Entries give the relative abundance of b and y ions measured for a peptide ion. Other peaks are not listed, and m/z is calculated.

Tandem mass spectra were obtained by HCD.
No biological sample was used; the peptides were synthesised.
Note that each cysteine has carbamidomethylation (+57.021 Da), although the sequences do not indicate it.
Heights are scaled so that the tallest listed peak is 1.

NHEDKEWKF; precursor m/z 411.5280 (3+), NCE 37
[166.086, 1.000] <y(1)>
[252.109, 0.896] <b(2)>
[294.181, 0.542] <y(2)>
[381.152, 0.260] <b(3)>
[480.261, 0.125] <y(3)>
[491.237, 0.031] <y(7) 2+>
[496.179, 0.240] <b(4)>
[609.303, 0.031] <y(4)>
[624.274, 0.083] <b(5)>
[753.316, 0.042] <b(6)>

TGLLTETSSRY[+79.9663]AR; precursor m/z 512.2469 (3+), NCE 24
[159.076, 0.080] <b(2)>
[272.160, 0.200] <b(3)>
[385.245, 0.040] <b(4)>
[460.703, 0.040] <y(7) 2+>
[525.224, 0.110] <y(8) 2+>
[575.748, 0.900] <y(9) 2+>
[632.290, 1.000] <y(10) 2+>
[688.832, 0.330] <y(11) 2+>
[717.343, 0.230] <y(12) 2+>

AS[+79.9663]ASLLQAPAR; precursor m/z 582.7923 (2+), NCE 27
[175.119, 0.040] <y(1)>
[239.043, 0.030] <b(2)>
[246.156, 0.010] <y(2)>
[328.198, 0.020] <y(6) 2+>
[343.209, 0.350] <y(3)>
[384.740, 0.020] <y(7) 2+>
[397.112, 0.020] <b(4)>
[414.246, 0.590] <y(4)>
[428.256, 0.020] <y(8) 2+>
[542.305, 1.000] <y(5)>
[655.389, 0.850] <y(6)>
[768.473, 0.280] <y(7)>
[855.505, 0.330] <y(8)>
[926.542, 0.080] <y(9)>

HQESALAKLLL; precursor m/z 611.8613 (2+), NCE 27
[245.186, 0.089] <y(2)>
[266.125, 0.200] <b(2)>
[358.270, 0.022] <y(3)>
[395.167, 0.044] <b(3)>
[433.230, 0.067] <b(8) 2+>
[486.365, 0.044] <y(4)>
[489.772, 1.000] <b(9) 2+>
[543.332, 0.067] <y(10) 2+>
[546.314, 0.911] <b(10) 2+>
[553.237, 0.067] <b(5)>
[557.402, 0.044] <y(5)>
[666.321, 0.178] <b(6)>
[737.358, 0.444] <b(7)>
[828.555, 0.044] <y(8)>
[865.453, 0.222] <b(8)>
[957.598, 0.133] <y(9)>
[978.537, 0.067] <b(9)>
[1085.656, 0.067] <y(10)>

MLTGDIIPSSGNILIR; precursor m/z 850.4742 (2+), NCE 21
[175.119, 0.020] <y(1)>
[245.132, 0.020] <b(2)>
[346.180, 0.020] <b(3)>
[401.287, 0.010] <y(3)>
[518.228, 0.080] <b(5)>
[631.312, 0.220] <b(6)>
[685.436, 0.020] <y(6)>
[728.412, 0.030] <y(14) 2+>
[744.396, 0.320] <b(7)>
[772.468, 0.030] <y(7)>
[841.449, 0.060] <b(8)>
[859.500, 0.030] <y(8)>
[956.552, 1.000] <y(9)>
[1069.636, 0.180] <y(10)>
[1182.720, 0.040] <y(11)>
[1297.747, 0.020] <y(12)>
[1354.769, 0.020] <y(13)>
[1455.817, 0.020] <y(14)>

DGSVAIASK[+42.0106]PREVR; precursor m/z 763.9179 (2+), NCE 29
[175.119, 0.110] <y(1)>
[260.088, 0.050] <b(3)>
[274.187, 0.270] <y(2)>
[359.156, 0.020] <b(4)>
[430.193, 0.090] <b(5)>
[492.783, 0.030] <y(8) 2+>
[543.277, 0.020] <b(6)>
[549.325, 0.010] <y(9) 2+>
[584.844, 0.020] <y(10) 2+>
[634.378, 0.020] <y(11) 2+>
[656.384, 0.020] <y(5)>
[677.894, 0.020] <y(12) 2+>
[706.404, 1.000] <y(13) 2+>
[913.521, 0.020] <y(7)>
[984.559, 0.060] <y(8)>
[1168.680, 0.020] <y(10)>
[1253.648, 0.210] <b(12)>
[1352.717, 0.070] <b(13)>

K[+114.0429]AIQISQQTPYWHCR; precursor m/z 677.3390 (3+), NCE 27
[175.119, 0.040] <y(1)>
[236.608, 0.030] <y(3) 2+>
[314.182, 0.160] <b(2)>
[329.648, 0.030] <y(4) 2+>
[335.150, 0.090] <y(2)>
[378.224, 0.040] <b(6) 2+>
[427.266, 0.210] <b(3)>
[442.253, 0.050] <b(7) 2+>
[459.706, 0.390] <y(6) 2+>
[472.209, 0.150] <y(3)>
[506.283, 0.080] <b(8) 2+>
[510.229, 0.090] <y(7) 2+>
[555.325, 0.120] <b(4)>
[556.807, 0.070] <b(9) 2+>
[574.259, 0.030] <y(8) 2+>
[638.288, 0.020] <y(9) 2+>
[658.288, 0.180] <y(4)>
[681.804, 0.150] <y(10) 2+>
[738.346, 0.120] <y(11) 2+>
[755.441, 0.090] <b(6)>
[802.375, 0.190] <y(12) 2+>
[821.351, 0.120] <y(5)>
[858.917, 0.310] <y(13) 2+>
[883.500, 0.100] <b(7)>
[894.436, 0.120] <y(14) 2+>
[918.404, 1.000] <y(6)>
[1011.558, 0.070] <b(8)>
[1019.452, 0.210] <y(7)>
[1112.606, 0.080] <b(9)>
[1147.510, 0.110] <y(8)>
[1275.569, 0.030] <y(9)>
[1362.601, 0.040] <y(10)>

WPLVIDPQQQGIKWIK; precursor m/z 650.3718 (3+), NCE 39
[147.113, 1.000] <y(1)>
[260.197, 0.388] <y(2)>
[284.139, 0.163] <b(2)>
[397.223, 0.449] <b(3)>
[446.276, 0.551] <y(3)>
[496.292, 0.163] <b(4)>
[574.371, 0.326] <y(4)>
[613.356, 0.714] <y(10) 2+>
[724.403, 0.571] <b(6)>
[727.412, 0.143] <y(12) 2+>
[744.477, 0.326] <y(6)>
[872.535, 0.143] <y(7)>
[949.514, 0.265] <b(8)>
[1000.594, 0.122] <y(8)>
[1225.705, 0.347] <y(10)>
[1340.732, 0.143] <y(11)>
[1375.737, 0.082] <b(12)>

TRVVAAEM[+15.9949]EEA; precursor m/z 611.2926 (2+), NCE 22
[219.098, 0.100] <y(2)>
[258.156, 0.050] <b(2)>
[348.140, 0.080] <y(3)>
[357.224, 0.050] <b(3)>
[364.208, 0.010] <b(7) 2+>
[437.726, 0.160] <b(8) 2+>
[456.293, 0.410] <b(4)>
[495.176, 0.130] <y(4)>
[502.247, 0.440] <b(9) 2+>
[527.330, 0.270] <b(5)>
[566.769, 1.000] <b(10) 2+>
[598.367, 0.370] <b(6)>
[624.218, 0.120] <y(5)>
[695.255, 0.080] <y(6)>
[727.410, 0.300] <b(7)>
[766.292, 0.140] <y(7)>
[865.361, 0.020] <y(8)>
[874.445, 0.260] <b(8)>
[964.429, 0.020] <y(9)>
[1003.488, 0.300] <b(9)>
[1132.530, 0.010] <b(10)>

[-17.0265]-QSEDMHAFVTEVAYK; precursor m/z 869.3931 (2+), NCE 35
[147.113, 0.740] <y(1)>
[199.071, 0.070] <b(2)>
[310.176, 1.000] <y(2)>
[328.114, 0.090] <b(3)>
[381.213, 0.620] <y(3)>
[443.141, 0.550] <b(4)>
[480.282, 0.210] <y(4)>
[565.235, 0.080] <b(10) 2+>
[582.806, 0.160] <y(10) 2+>
[609.324, 0.070] <y(5)>
[648.326, 0.090] <y(11) 2+>
[710.372, 0.150] <y(6)>
[711.240, 0.960] <b(6)>
[782.277, 0.890] <b(7)>
[809.440, 0.130] <y(7)>
[929.346, 0.810] <b(8)>
[956.509, 0.290] <y(8)>
[1027.546, 0.280] <y(9)>
[1028.414, 0.420] <b(9)>
[1129.462, 0.160] <b(10)>
[1164.605, 0.130] <y(10)>
[1258.505, 0.480] <b(11)>
[1357.573, 0.220] <b(12)>

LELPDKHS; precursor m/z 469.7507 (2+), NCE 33
[106.050, 0.010] <y(1)>
[243.109, 0.320] <y(2)>
[243.134, 1.000] <b(2)>
[292.145, 0.150] <y(5) 2+>
[348.687, 0.170] <y(6) 2+>
[371.204, 0.170] <y(3)>
[486.231, 0.060] <y(4)>
[583.283, 0.740] <y(5)>
[696.367, 0.370] <y(6)>
[825.410, 0.090] <y(7)>

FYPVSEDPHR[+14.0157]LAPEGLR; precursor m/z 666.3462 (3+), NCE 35
[175.119, 0.090] <y(1)>
[311.139, 0.040] <b(2)>
[345.224, 0.080] <y(3)>
[571.320, 0.060] <y(5)>
[580.338, 1.000] <y(10) 2+>
[637.852, 0.050] <y(11) 2+>
[642.357, 0.030] <y(6)>
[702.373, 0.030] <y(12) 2+>
[745.889, 0.450] <y(13) 2+>
[755.441, 0.050] <y(7)>
[795.423, 0.210] <y(14) 2+>
[843.950, 0.380] <y(15) 2+>